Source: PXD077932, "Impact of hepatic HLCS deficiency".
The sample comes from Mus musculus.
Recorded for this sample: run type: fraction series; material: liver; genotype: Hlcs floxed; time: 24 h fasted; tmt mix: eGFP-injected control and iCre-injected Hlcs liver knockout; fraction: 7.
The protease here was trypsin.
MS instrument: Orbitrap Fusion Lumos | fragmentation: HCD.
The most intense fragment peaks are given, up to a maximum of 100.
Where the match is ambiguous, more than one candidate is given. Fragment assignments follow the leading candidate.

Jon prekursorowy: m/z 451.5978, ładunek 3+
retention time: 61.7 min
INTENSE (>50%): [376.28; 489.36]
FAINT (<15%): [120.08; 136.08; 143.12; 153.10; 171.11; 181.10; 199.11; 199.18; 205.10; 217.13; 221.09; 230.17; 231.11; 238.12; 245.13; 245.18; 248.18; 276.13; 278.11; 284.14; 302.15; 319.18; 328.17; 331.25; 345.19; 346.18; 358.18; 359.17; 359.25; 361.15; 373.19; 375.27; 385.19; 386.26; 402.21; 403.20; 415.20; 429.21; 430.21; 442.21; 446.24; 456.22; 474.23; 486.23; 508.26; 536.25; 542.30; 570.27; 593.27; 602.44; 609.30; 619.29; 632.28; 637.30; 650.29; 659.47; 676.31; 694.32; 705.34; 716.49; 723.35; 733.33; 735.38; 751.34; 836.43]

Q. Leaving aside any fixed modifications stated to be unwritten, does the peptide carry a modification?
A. Yes, it is modified: a TMT 6/10/11-plex tag on K11.

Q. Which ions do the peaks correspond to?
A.
376.28  y1 +K(tmt)
489.36  y2 +L
245.18  y2^2+
602.44  y3 +L
659.47  y4 +G
716.49  y5 +G
199.11  b2 +TP
346.18  b3 +F
403.20  b4 +G
474.23  b5 +A
637.30  b6 +Y
694.32  b7 +G
751.34  b8 +G
359.25  y1-NH3
181.10  b2-H2O
328.17  b3-H2O
385.19  b4-H2O
456.22  b5-H2O
619.29  b6-H2O
676.31  b7-H2O
733.33  b8-H2O
171.11  a2
446.24  a5
609.30  a6
723.35  a8
205.10  int. FG
217.13  int. PF-CO
221.09  int. YG
245.13  int. PF
276.13  int. FGA
278.11  int. YGG
302.15  int. PFG
373.19  int. PFGA
536.25  int. PFGAY
593.27  int. PFGAYG
120.08  F immonium
136.08  Y immonium
230.17  intact tag

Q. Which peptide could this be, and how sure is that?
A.
- TPFGAYGGLLK(tmt): 99%

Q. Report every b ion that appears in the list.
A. b2, b3, b4, b5, b6, b7 and b8.

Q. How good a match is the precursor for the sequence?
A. By calculation the m/z is 451.5974, which means an error of +1.0 ppm.

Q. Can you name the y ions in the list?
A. y1, y2, y3, y4 and y5.